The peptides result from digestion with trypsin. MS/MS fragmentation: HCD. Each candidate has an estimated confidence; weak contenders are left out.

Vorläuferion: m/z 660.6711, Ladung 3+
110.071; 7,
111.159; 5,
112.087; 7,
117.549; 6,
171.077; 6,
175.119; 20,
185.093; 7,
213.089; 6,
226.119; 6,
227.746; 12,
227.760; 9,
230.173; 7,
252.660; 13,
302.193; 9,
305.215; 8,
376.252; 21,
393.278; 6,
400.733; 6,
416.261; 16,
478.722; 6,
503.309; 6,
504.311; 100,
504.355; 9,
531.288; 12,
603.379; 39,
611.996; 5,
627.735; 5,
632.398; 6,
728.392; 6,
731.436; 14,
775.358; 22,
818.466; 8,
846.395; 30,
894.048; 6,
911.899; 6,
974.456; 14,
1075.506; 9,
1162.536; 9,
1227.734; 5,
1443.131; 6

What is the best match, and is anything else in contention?
1. [TMTpro]-AQVQSSTQADEDQIR, probability 99%

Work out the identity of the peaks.
y1: 175.119
y3: 416.261
y4: 531.288
y6: 775.358
y7: 846.395
y8: 974.456
y9: 1075.506
y10: 1162.536
b1: 376.252
b2: 504.311
b3: 603.379
b4: 731.436
b5: 818.466
y8-H2O 2+: 478.722
imm R-NH3: 112.087
whole tag: 305.215

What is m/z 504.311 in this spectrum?
m/z 504.311 is b2: the first 2 residues (AQ), charge 1+.

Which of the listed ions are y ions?
y1, y3, y4, y6, y7, y8, y9 and y10.